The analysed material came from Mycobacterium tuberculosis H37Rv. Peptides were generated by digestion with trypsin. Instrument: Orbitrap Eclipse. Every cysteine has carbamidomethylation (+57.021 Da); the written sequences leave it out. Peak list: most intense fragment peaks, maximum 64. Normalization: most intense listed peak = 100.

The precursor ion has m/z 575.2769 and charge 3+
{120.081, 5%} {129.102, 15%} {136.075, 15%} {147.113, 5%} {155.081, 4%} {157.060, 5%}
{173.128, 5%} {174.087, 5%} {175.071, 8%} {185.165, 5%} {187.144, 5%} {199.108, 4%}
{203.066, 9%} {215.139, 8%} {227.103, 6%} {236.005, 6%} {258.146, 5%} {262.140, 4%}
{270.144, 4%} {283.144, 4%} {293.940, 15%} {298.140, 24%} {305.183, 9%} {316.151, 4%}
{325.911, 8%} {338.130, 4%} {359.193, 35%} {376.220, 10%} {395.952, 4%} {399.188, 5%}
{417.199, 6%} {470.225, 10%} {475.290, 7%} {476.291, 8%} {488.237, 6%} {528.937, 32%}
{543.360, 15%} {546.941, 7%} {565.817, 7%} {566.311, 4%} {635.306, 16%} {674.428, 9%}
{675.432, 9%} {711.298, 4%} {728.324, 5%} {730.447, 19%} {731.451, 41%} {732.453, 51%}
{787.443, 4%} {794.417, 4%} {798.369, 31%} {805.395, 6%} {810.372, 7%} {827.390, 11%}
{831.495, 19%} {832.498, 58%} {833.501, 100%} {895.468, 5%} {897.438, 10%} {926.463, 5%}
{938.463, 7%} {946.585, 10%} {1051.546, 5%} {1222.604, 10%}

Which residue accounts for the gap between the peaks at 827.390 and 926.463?
Observed difference: 99.073. Matching residue: valine (V). Residue mass: 99.068.

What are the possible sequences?
NSGDKPEVVYFEPDK (prob. 99%)

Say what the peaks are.
- 120.081: immonium F
- 129.102: y1-H2O+
- 136.075: immonium Y
- 147.113: y1+
- 174.087: a2+
- 262.140: y2+
- 359.193: y3+
- 470.225: y4-H2O+
- 488.237: y4+
- 635.306: y5+
- 711.298: b7-NH3+
- 728.324: b7+
- 798.369: y6+
- 805.395: y14++
- 810.372: b8-NH3+
- 827.390: b8+
- 897.438: y7+
- 926.463: b9+
- 1222.604: y10+
Probable co-eluting peptide: DSITGVVVASAK (2+, m/z 573.82): b2+ 203.066, y3+ 305.183, b3+ 316.151, y4+ 376.220, b4+ 417.199, y5+ 475.290, y8+ 730.447, y9+ 831.495